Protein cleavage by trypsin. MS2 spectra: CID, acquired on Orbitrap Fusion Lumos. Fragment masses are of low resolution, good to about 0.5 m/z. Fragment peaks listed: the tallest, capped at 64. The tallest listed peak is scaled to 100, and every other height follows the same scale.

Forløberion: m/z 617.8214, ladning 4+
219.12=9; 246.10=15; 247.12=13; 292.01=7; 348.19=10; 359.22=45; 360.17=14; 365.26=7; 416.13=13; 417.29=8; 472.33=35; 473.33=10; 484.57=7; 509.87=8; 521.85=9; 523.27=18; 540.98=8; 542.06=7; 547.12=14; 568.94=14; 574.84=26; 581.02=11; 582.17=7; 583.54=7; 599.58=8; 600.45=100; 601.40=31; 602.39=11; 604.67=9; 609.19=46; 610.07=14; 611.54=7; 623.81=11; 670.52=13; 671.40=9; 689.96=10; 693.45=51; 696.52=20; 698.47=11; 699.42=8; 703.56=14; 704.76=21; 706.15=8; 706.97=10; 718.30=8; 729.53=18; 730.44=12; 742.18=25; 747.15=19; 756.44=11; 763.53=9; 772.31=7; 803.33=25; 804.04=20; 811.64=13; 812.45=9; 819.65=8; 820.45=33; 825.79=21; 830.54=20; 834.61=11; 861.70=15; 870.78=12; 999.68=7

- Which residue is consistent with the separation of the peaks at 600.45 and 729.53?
  Taking the difference yields 129.08, in agreement with glutamate (E), residue mass 129.04.

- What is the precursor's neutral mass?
  Evaluating 4 × (m/z − 1.00728) gives 2467.256 Da.

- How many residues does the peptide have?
  22 residues.

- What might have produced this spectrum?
  VRDLLTMSSGHSPEQTEQLLAR
Posterior probability: 0.99

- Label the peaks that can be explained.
  246.10 y_2, 359.22 y_3, 360.17 y_3 13C, 365.26 y_6++, 472.33 y_4, 473.33 y_4 13C, 599.58 b_11++, 600.45 y_5, 601.40 y_5 13C, 698.47 b_6, 729.53 y_6, 830.54 y_7, 870.78 b_16++

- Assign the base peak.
  Peak m/z 600.45 -> y_5: the last 5 residues (QLLAR), charge 1+.

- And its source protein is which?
  Beta-lactamase-related domain-containing protein (L860_12330, A0A9X5QZU7), residues 100 to 121 (not unique: other genes encoding it, 2).

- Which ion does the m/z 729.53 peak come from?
  It is y_6 at m/z 729.53: the last 6 residues (EQLLAR), charge 1+.

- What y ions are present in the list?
  y2, y3, y4, y5, y6 and y7.